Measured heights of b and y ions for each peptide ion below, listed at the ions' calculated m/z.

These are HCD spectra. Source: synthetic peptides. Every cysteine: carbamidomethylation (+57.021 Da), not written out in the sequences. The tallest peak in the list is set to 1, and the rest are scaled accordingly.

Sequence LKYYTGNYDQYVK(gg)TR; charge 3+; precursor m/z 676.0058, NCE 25
- 175.119 = 0.08 "y1"
- 242.186 = 0.42 "b2"
- 276.167 = 0.19 "y2"
- 309.190 = 0.11 "y4++"
- 390.722 = 0.14 "y5++"
- 405.250 = 0.10 "b3"
- 454.751 = 0.08 "y6++"
- 518.305 = 0.76 "y3"
- 559.761 = 0.20 "b9++"
- 568.313 = 0.17 "b4"
- 593.796 = 0.08 "y8++"
- 617.373 = 1.00 "y4"
- 623.791 = 0.17 "b10++"
- 669.361 = 0.08 "b5"
- 679.328 = 0.16 "y10++"
- 729.852 = 0.29 "y11++"
- 780.436 = 0.96 "y5"
- 811.384 = 0.11 "y12++"
- 840.425 = 0.17 "b7"
- 892.916 = 0.55 "y13++"
- 908.495 = 0.28 "y6"
- 956.963 = 0.09 "y14++"
- 1003.488 = 0.08 "b8"
- 1023.522 = 0.30 "y7"
- 1118.515 = 0.28 "b9"
- 1186.585 = 0.08 "y8"
- 1246.574 = 0.24 "b10"
- 1357.650 = 0.07 "y10"
- 1409.637 = 0.08 "b11"

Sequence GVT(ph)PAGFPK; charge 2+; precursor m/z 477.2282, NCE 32
- 147.113 = 0.13 "y1"
- 157.097 = 0.16 "b2"
- 244.166 = 0.57 "y2"
- 308.676 = 0.31 "y6++"
- 338.111 = 0.20 "b3"
- 391.234 = 0.04 "y3"
- 448.255 = 0.17 "y4"
- 519.293 = 0.23 "y5"
- 616.345 = 1.00 "y6"
- 797.359 = 0.04 "y7"

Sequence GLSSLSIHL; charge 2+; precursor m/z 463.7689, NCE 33
- 132.102 = 0.11 "y1"
- 171.113 = 0.33 "b2"
- 235.142 = 0.01 "y4++"
- 258.145 = 0.05 "b3"
- 269.161 = 1.00 "y2"
- 345.177 = 0.02 "b4"
- 382.245 = 0.11 "y3"
- 469.277 = 0.27 "y4"
- 582.361 = 0.21 "y5"
- 669.393 = 0.15 "y6"
- 756.425 = 0.40 "y7"

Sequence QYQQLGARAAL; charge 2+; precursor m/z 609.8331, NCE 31
- 132.102 = 0.05 "y1"
- 203.139 = 0.05 "y2"
- 292.129 = 0.16 "b2"
- 420.188 = 0.21 "b3"
- 430.277 = 0.14 "y4"
- 473.249 = 0.12 "b8++"
- 501.314 = 0.13 "y5"
- 508.767 = 0.11 "b9++"
- 544.286 = 0.04 "b10++"
- 548.246 = 0.07 "b4"
- 558.336 = 1.00 "y6"
- 661.330 = 0.10 "b5"
- 671.420 = 0.80 "y7"
- 799.478 = 0.58 "y8"
- 945.490 = 0.08 "b8"
- 1016.527 = 0.03 "b9"

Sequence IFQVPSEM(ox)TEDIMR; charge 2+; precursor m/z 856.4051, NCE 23
- 261.160 = 0.05 "b2"
- 389.218 = 0.52 "b3"
- 488.287 = 0.24 "b4"
- 612.765 = 0.18 "y10++"
- 662.300 = 0.07 "y11++"
- 726.329 = 0.08 "y12++"
- 799.863 = 0.03 "y13++"
- 911.396 = 0.02 "y7"
- 1040.439 = 0.01 "y8"
- 1127.471 = 0.03 "y9"
- 1224.524 = 1.00 "y10"
- 1323.592 = 0.10 "y11"
- 1451.651 = 0.03 "y12"

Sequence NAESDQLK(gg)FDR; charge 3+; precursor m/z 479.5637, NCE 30
- 175.119 = 0.26 "y1"
- 186.087 = 0.15 "b2"
- 219.111 = 0.01 "y3++"
- 290.146 = 0.18 "y2"
- 315.130 = 0.07 "b3"
- 340.180 = 0.14 "y4++"
- 396.722 = 0.08 "y5++"
- 402.162 = 0.02 "b4"
- 437.214 = 1.00 "y3"
- 460.751 = 0.04 "y6++"
- 500.738 = 0.03 "b8++"
- 517.189 = 0.02 "b5"
- 518.265 = 0.05 "y7++"
- 561.781 = 0.14 "y8++"
- 626.302 = 0.03 "y9++"
- 645.247 = 0.02 "b6"
- 679.352 = 0.66 "y4"
- 758.332 = 0.01 "b7"
- 792.436 = 0.25 "y5"
- 920.495 = 0.07 "y6"
- 1035.522 = 0.06 "y7"
- 1122.554 = 0.05 "y8"

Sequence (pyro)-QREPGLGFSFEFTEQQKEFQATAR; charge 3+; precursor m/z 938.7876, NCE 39
- 175.119 = 1.00 "y1"
- 246.156 = 0.25 "y2"
- 268.140 = 0.50 "b2"
- 276.132 = 0.17 "b5++"
- 347.204 = 0.23 "y3"
- 397.183 = 0.43 "b3"
- 418.241 = 0.38 "y4"
- 478.235 = 0.08 "b9++"
- 546.299 = 0.41 "y5"
- 551.257 = 0.25 "b5"
- 664.341 = 0.45 "b6"
- 693.368 = 0.90 "y6"
- 721.363 = 0.54 "b7"
- 822.410 = 0.91 "y7"
- 868.431 = 0.47 "b8"
- 950.505 = 0.59 "y8"
- 955.463 = 0.50 "b9"
- 1078.564 = 0.42 "y9"
- 1102.532 = 0.20 "b10"
- 1206.623 = 0.23 "y10"
- 1231.574 = 0.50 "b11"
- 1234.579 = 0.09 "b21++"
- 1335.665 = 0.16 "y11"
- 1378.643 = 0.10 "b12"
- 1436.713 = 0.13 "y12"
- 1583.781 = 0.08 "y13"
- 1608.733 = 0.08 "b14"

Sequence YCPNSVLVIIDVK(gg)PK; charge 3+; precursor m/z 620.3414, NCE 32
- 147.113 = 0.05 "y1"
- 244.166 = 0.31 "y2"
- 324.101 = 0.23 "b2"
- 407.245 = 0.05 "y6++"
- 486.303 = 0.33 "y3"
- 535.197 = 0.04 "b4"
- 585.372 = 0.36 "y4"
- 622.229 = 0.13 "b5"
- 700.399 = 0.89 "y5"
- 721.297 = 0.33 "b6"
- 768.461 = 0.03 "y13++"
- 813.483 = 1.00 "y6"
- 834.381 = 0.40 "b7"
- 926.567 = 0.55 "y7"
- 933.450 = 0.20 "b8"
- 1025.635 = 0.28 "y8"
- 1046.534 = 0.04 "b9"
- 1138.719 = 0.16 "y9"
- 1324.820 = 0.03 "y11"

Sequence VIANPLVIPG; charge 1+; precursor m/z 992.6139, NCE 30
- 173.092 = 0.16 "y2"
- 213.160 = 0.26 "b2"
- 284.197 = 0.15 "b3"
- 398.240 = 0.31 "b4"
- 495.293 = 0.50 "b5"
- 608.377 = 1.00 "b6"
- 707.445 = 0.78 "b7"

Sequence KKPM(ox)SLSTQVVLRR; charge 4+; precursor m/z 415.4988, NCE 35
- 129.102 = 0.12 "b2++"
- 175.119 = 0.18 "y1"
- 272.190 = 0.02 "y4++"
- 321.724 = 0.05 "y5++"
- 331.220 = 0.01 "y2"
- 385.753 = 0.12 "y6++"
- 436.277 = 0.22 "y7++"
- 444.304 = 0.03 "y3"
- 468.266 = 0.06 "y12+++"
- 479.793 = 1.00 "y8++"
- 510.964 = 0.08 "y13+++"
- 536.335 = 0.12 "y9++"
- 543.373 = 0.03 "y4"
- 579.851 = 0.12 "y10++"
- 642.441 = 0.02 "y5"
- 653.369 = 0.02 "y11++"
- 701.895 = 0.02 "y12++"

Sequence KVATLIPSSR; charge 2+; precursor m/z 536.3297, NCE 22
- 175.119 = 0.07 "y1"
- 228.171 = 0.18 "b2"
- 299.208 = 0.10 "b3"
- 400.255 = 0.05 "b4"
- 446.236 = 0.50 "y4"
- 472.282 = 0.02 "y9++"
- 513.340 = 0.17 "b5"
- 559.320 = 0.32 "y5"
- 626.424 = 0.30 "b6"
- 672.404 = 0.18 "y6"
- 773.452 = 0.26 "y7"
- 844.489 = 1.00 "y8"
- 943.557 = 0.50 "y9"

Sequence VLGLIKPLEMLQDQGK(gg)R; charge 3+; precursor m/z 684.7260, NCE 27
- 175.119 = 0.10 "y1"
- 213.160 = 0.36 "b2"
- 270.181 = 0.18 "b3"
- 301.672 = 0.02 "y4++"
- 359.186 = 0.03 "y5++"
- 383.265 = 0.15 "b4"
- 417.257 = 0.04 "y2"
- 423.215 = 0.07 "y6++"
- 474.278 = 0.21 "y3"
- 479.757 = 0.10 "y7++"
- 482.315 = 0.05 "b9++"
- 496.349 = 0.09 "b5"
- 545.277 = 0.04 "y8++"
- 547.836 = 0.05 "b10++"
- 602.337 = 0.30 "y4"
- 609.798 = 0.02 "y9++"
- 624.444 = 0.03 "b6"
- 714.867 = 0.15 "y11++"
- 717.364 = 0.68 "y5"
- 725.921 = 0.02 "b13++"
- 778.914 = 0.20 "y12++"
- 789.950 = 0.02 "b14++"
- 834.581 = 0.02 "b8"
- 835.456 = 0.21 "y13++"
- 845.422 = 0.56 "y6"
- 891.998 = 0.06 "y14++"
- 920.509 = 1.00 "y15++"
- 958.506 = 0.13 "y7"
- 963.624 = 0.24 "b9"
- 977.051 = 0.14 "y16++"
- 1089.547 = 0.05 "y8"
- 1094.664 = 0.31 "b10"
- 1207.748 = 0.09 "b11"
- 1218.590 = 0.03 "y9"
- 1428.726 = 0.17 "y11"
- 1450.834 = 0.02 "b13"

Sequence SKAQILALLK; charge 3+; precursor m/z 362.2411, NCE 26
- 147.113 = 0.21 "y1"
- 187.144 = 0.01 "y3++"
- 208.119 = 0.03 "b4++"
- 216.134 = 0.07 "b2"
- 222.663 = 0.02 "y4++"
- 260.197 = 0.37 "y2"
- 264.661 = 0.03 "b5++"
- 279.205 = 0.05 "y5++"
- 287.171 = 0.02 "b3"
- 373.281 = 0.21 "y3"
- 415.230 = 0.40 "b4"
- 444.318 = 1.00 "y4"
- 499.342 = 0.02 "y9++"
- 528.314 = 0.56 "b5"
- 557.402 = 0.40 "y5"
- 641.398 = 0.03 "b6"
- 670.486 = 0.04 "y6"
- 712.435 = 0.02 "b7"